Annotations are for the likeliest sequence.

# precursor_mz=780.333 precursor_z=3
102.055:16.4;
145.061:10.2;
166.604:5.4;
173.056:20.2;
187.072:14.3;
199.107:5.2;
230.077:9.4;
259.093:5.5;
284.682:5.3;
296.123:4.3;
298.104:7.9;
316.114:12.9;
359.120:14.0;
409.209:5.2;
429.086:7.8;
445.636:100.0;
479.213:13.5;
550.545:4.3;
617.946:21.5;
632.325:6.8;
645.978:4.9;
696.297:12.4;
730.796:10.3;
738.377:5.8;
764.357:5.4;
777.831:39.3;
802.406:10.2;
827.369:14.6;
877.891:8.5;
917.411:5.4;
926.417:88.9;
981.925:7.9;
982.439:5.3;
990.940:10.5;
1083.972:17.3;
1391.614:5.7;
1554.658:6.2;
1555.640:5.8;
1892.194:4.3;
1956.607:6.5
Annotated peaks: {"802.406": "y7", "696.297": "y12²⁺", "1554.658": "y13", "777.831": "y13²⁺", "827.369": "y14²⁺", "877.891": "y15²⁺", "926.417": "y16²⁺", "990.940": "y17²⁺", "1083.972": "y19²⁺", "173.056": "b1", "230.077": "b2", "359.120": "b3", "917.411": "y16-H2O²⁺", "981.925": "y17-H2O²⁺", "145.061": "a1", "187.072": "internal GE", "199.107": "internal PT", "259.093": "internal EE", "298.104": "internal GEE-H2O", "316.114": "internal GEE", "102.055": "Imm-E"}
Peptide matches:
  (+43.01)-EGEEPTVYSDEEEPKDESAR 90%
PTMs: carbamylation on the N-terminus; Theoretical neutral mass: 2337.9721 Da; Intensity explained: 60%; Backbone bonds with an ion: 9 of 19; From protein: Membrane-associated progesterone receptor component 1 (PGRMC1, O00264); Neutral mass: 2337.977 Da; Residues the ladder does not order: S9-E13, P14-R20

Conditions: Sample source (organism): Homo sapiens. Sample details: clinical group: histologically normal; time: adult; material: adrenal gland; extract: basic reversed-phase peptide fractionation; method: basic reversed-phase fractionation, LTQ Orbitrap Velos; fraction: 12. The proteins underwent trypsin digestion. The experiment used HCD for fragmentation.